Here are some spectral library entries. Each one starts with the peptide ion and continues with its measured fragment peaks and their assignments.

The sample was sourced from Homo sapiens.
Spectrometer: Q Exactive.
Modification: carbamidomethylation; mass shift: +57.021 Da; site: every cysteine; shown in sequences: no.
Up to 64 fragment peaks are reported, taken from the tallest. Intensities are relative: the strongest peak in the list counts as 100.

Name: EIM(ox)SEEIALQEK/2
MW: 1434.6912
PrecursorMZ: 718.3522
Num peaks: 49
102.055 17 a(1)+
110.071 20
129.103 45 y(1)-H2O+
129.110 11
136.076 16
147.112 20 y(1)+
159.091 12
159.113 13
173.128 13
175.119 48
185.166 11
197.128 17
201.123 23
208.572 11
215.139 64 a(2)+
221.186 11
226.153 10
243.132 27 b(2)+
244.164 33
274.295 10
276.154 15 y(2)+
308.161 10
345.213 13
346.120 10 int SEE
352.655 10
371.708 11
372.157 100 b(3)-H2O+
387.186 19 y(3)-NH3+
404.210 20 y(3)+
441.181 12
517.295 24 y(4)+
530.252 12
545.298 16
570.212 14
588.336 53 y(5)+
627.343 15
700.328 19
701.416 24 y(6)+
735.366 15
753.361 11
762.408 13
809.398 13
830.449 29 y(7)+
835.418 23
959.489 19 y(8)+
1028.503 14 y(9)-H2O+
1046.534 56 y(9)+
1193.544 18 y(10)+
1260.634 13
Chance of being right: 0.99

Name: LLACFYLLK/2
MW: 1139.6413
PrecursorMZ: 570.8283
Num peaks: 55
84.045 4
84.081 5 immonium K-NH3
86.097 100 immonium L/I
88.040 5
97.465 2
102.055 3
110.071 5
120.081 21 immonium F
129.102 10 y(1)-H2O+
130.086 5 y(1)-NH3+
133.061 7
136.075 9 immonium Y
147.112 11 y(1)+
157.133 2 int LA-CO
175.119 5
185.128 2 int LA
187.107 2
199.180 45 a(2)+
227.174 16 b(2)+
232.074 4 int AC
234.144 8
244.092 8
260.196 6 y(2)+
263.105 2
283.144 4 int FY-CO
288.133 2
311.138 6 int FY
373.281 4 y(3)+
376.146 2
379.142 6 int ACF
381.212 6
471.167 5 int CFY
472.268 2
536.348 2 y(4)+
542.207 3 int ACFY
544.279 7
577.273 4
605.263 13
627.294 3
655.289 5
683.410 6 y(5)+
691.345 6
692.338 3
768.370 2 b(6)+
781.411 3
817.365 2
827.535 3
832.490 3
843.434 8 y(6)+
844.448 4 y(6)+ M+1
905.427 3
914.306 2
914.478 29 y(7)+
920.401 8
1027.558 6 y(8)+
Chance of being right: 0.99